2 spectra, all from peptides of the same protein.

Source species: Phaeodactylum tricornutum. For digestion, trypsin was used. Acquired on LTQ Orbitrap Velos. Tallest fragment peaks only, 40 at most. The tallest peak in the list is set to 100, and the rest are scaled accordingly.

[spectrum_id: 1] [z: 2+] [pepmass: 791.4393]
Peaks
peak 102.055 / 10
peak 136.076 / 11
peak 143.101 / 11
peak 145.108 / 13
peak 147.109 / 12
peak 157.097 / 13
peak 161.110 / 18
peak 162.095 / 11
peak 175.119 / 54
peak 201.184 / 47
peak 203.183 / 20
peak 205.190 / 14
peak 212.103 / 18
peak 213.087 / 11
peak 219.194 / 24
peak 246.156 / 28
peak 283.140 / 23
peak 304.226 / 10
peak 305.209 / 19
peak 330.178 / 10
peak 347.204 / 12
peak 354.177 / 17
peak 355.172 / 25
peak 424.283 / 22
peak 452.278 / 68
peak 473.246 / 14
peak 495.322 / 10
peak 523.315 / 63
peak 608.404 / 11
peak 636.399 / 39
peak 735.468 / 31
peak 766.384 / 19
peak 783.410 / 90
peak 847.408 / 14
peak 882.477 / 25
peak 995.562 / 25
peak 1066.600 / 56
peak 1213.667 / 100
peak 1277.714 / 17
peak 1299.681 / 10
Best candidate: [iTRAQ8plex]-FALVPNAAM[Oxidation]TAR - firm
Peak labels:
m/z 783.41: y8-CH4SO+
m/z 452.28: b1+
m/z 523.32: b2+
m/z 1066.60: y11-CH4SO+
m/z 175.12: y1+
m/z 636.40: b3+
m/z 735.47: b4+
m/z 246.16: y2+
m/z 995.56: y10-CH4SO+
m/z 882.48: y9-CH4SO+
m/z 283.14: internal PNA
m/z 424.28: a1+
m/z 354.18: internal PNAA
m/z 847.41: y8+
m/z 347.20: y3+
m/z 608.40: a3+
m/z 495.32: a2+
m/z 330.18: y3-NH3+

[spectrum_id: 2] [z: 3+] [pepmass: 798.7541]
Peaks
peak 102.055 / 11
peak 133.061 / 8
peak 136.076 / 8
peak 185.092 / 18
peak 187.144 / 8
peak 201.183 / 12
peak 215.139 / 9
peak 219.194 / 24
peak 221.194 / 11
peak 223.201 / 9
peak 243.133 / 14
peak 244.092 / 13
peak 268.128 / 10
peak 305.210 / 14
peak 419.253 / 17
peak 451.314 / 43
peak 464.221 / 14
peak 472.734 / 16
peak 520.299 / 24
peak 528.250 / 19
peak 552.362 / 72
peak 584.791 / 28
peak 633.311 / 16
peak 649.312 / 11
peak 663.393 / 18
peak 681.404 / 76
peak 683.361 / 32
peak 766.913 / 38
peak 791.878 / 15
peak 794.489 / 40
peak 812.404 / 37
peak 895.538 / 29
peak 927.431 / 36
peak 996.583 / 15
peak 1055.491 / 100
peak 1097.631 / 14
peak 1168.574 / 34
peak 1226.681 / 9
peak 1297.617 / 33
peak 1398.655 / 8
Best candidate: [iTRAQ8plex]-NTYEDQLETTTLETK[iTRAQ8plex] - firm
Peak labels:
m/z 1055.49: b6+
m/z 681.40: y3+
m/z 552.36: y2+
m/z 451.31: y1+
m/z 794.49: y4+
m/z 812.40: b4+
m/z 927.43: b5+
m/z 1168.57: b7+
m/z 1297.62: b8+
m/z 683.36: b3+
m/z 895.54: y5+
m/z 520.30: b2+
m/z 663.39: y3-H2O+
m/z 419.25: b1+
m/z 996.58: y6+
m/z 1097.63: y7+
m/z 305.21: intact tag
m/z 243.13: internal LE
m/z 244.09: internal DQ
m/z 102.06: E immonium
m/z 215.14: internal TL
m/z 1226.68: y8+
m/z 136.08: Y immonium
m/z 1398.66: b9+
m/z 187.14: internal TL-CO

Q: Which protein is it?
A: SAP domain-containing protein (PHATRDRAFT_43037, B7FQE7).

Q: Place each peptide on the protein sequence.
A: FALVPNAAMTAR (293-304), NTYEDQLETTTLETK (739-753).

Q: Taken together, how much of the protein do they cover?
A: 2% of the sequence (27 out of 1122 residues).